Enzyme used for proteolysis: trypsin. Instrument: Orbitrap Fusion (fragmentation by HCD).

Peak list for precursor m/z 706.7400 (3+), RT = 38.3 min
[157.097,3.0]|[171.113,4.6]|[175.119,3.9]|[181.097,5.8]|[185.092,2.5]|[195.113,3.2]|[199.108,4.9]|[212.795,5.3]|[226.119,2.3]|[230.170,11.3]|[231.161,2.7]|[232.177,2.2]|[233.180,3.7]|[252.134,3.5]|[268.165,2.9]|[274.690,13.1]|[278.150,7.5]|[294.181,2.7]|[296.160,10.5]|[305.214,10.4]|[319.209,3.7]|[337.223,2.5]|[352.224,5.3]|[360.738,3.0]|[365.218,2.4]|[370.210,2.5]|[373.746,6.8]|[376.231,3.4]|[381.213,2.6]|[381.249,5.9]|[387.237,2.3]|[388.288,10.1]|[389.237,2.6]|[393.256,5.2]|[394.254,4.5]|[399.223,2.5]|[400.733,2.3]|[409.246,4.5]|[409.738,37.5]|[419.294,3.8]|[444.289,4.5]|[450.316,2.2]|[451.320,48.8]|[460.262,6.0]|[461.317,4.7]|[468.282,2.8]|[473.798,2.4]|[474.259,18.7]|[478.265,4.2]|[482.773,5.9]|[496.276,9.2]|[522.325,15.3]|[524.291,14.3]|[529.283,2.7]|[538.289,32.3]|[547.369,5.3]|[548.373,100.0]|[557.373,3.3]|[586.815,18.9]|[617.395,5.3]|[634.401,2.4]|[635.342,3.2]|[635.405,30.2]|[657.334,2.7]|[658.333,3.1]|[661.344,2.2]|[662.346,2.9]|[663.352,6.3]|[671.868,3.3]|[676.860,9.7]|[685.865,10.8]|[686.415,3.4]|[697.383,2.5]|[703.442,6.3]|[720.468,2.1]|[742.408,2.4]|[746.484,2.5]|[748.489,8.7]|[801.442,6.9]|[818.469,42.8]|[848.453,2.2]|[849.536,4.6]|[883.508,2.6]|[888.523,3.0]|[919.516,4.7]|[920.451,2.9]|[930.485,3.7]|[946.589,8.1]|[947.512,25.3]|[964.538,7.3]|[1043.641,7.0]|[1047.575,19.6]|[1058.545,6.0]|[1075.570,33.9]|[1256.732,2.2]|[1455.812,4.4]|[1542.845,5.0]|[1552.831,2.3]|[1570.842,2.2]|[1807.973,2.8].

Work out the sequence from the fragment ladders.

The precursor is at m/z 706.7400, its charge is 3+, and its neutral mass is 2117.198 Da.

For the y series, read from the C-terminus and start from water plus a proton (19.018):
y1 451.320: +432.302 = K(+304.21)
y2 548.373: +97.053 = P
y3 635.405: +87.032 = S
y4 748.489: +113.084 = L/I
y5 849.536: +101.047 = T
y6 946.589: +97.053 = P
y7 1043.641: +97.052 = P
Delta mass, final y ion to intact peptide (MH+): 1074.56 = residues not identified by this step

Start at 1.007 (a proton) and follow the b series from the N-terminus:
b1 461.317: +460.310 = R with the terminal +304.21
b3 703.442: +242.125 = perhaps E + L/I (order unknown)
b4 818.469: +115.027 = D
b5 947.512: +129.043 = E
b6 1075.570: +128.058 = Q
b? 1570.842: +495.272 = residues not identified by this step
Delta mass, final b ion to full peptide (MH+ minus water): 529.35 = perhaps K(+304.21) + P (order unknown)

Putting the steps together: (+304.21)-R[gap 242.125]DEQPPTLSPK(+304.21). This is not a full sequence. Each L may be isoleucine.

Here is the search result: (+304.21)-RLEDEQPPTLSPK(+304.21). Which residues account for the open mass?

242.125 Da is LE, whose residues add up to 242.127.
The whole peptide comes to 2117.198 Da, against 2117.198 measured.

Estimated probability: 99%
Fragment matches: y2 = 548.373 | y1 = 451.320 | b4 = 818.469 | b4(2+) = 409.738 | b6 = 1075.570 | b6(2+) = 538.289 | y3 = 635.405 | b5 = 947.512 | a6 = 1047.575 | b7(2+) = 586.815 | b5(2+) = 474.259 | y7(2+) = 522.325 | y2(2+) = 274.690 | b9(2+) = 685.865 | internal PPT = 296.160 | tag ion = 305.214 | b9-H2O(2+) = 676.860 | internal PPTLS = 496.276 | y4 = 748.489 | y6 = 946.589 | internal PPT-H2O = 278.150 | y7 = 1043.641 | b4-NH3 = 801.442 | b3 = 703.442 | b6-NH3 = 1058.545 | internal PT-H2O = 181.097 | b3(2+) = 352.224 | y3-H2O = 617.395 | a11 = 1542.845 | internal PT = 199.108 | b1 = 461.317 | a5 = 919.516 | y5 = 849.536 | internal PT-CO = 171.113 | internal PPTL = 409.246 | b5-NH3 = 930.485 | b3-NH3 = 686.415 | b2-NH3 = 557.373 | b8(2+) = 635.342 | internal PP = 195.113 | internal SP-CO = 157.097 | b6-H2O(2+) = 529.283 | b1(2+) = 231.161 | internal PTLS = 399.223 | internal SP = 185.092 | b10(2+) = 742.408 | y6(2+) = 473.798 | b11-H2O = 1552.831 | b4-H2O(2+) = 400.733 | internal QP = 226.119 | b11 = 1570.842